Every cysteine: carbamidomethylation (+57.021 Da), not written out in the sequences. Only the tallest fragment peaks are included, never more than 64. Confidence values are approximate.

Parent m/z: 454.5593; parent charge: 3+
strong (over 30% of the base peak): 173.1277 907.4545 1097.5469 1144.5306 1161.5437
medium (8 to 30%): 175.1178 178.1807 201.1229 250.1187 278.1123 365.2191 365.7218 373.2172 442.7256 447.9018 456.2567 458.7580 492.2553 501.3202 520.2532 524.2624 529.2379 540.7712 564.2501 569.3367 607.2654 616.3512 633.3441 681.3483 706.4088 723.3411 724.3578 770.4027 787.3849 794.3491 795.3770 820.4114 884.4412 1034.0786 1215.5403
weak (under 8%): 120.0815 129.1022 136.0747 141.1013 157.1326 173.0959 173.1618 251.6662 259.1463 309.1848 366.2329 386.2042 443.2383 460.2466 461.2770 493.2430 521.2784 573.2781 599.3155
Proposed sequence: SLNYNHLM(ox)PTR
Conf.: 99%
Modifications: oxidation on M8
Precursor error: +0.2 ppm
Matched intensity: 50%
Bonds covered: 8 of 10
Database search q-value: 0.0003
Protein match: 60S ribosomal protein L27 (RpL27, Q9VBN5)
Position in protein: 74-84
Species: Drosophila melanogaster
Order not shown by the fragments: S1-L2, P9-T10
Explained peaks:
m/z 173.1277: a2
m/z 1161.5437: y9
m/z 1097.5469: y9-64
m/z 1144.5306: y9-17
m/z 770.4027: y6
m/z 373.2172: y3
m/z 201.1229: b2
m/z 569.3367: y5-64
m/z 884.4412: y7
m/z 175.1178: y1
m/z 520.2532: y4
m/z 456.2567: y4-64
m/z 633.3441: y5
m/z 524.2624: y8^2
m/z 442.7256: y7^2
m/z 492.2553: y8-64^2
m/z 136.0747: Imm-Y

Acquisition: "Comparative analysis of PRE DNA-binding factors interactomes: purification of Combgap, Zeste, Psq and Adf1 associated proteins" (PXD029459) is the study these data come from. The origin of the sample is Drosophila melanogaster. Recorded for this sample: strain: S2 cells; material: nuclear extract; extract: immunoprecipitation eluate. Protease used: trypsin. Instrument for these spectra: Orbitrap Fusion Lumos.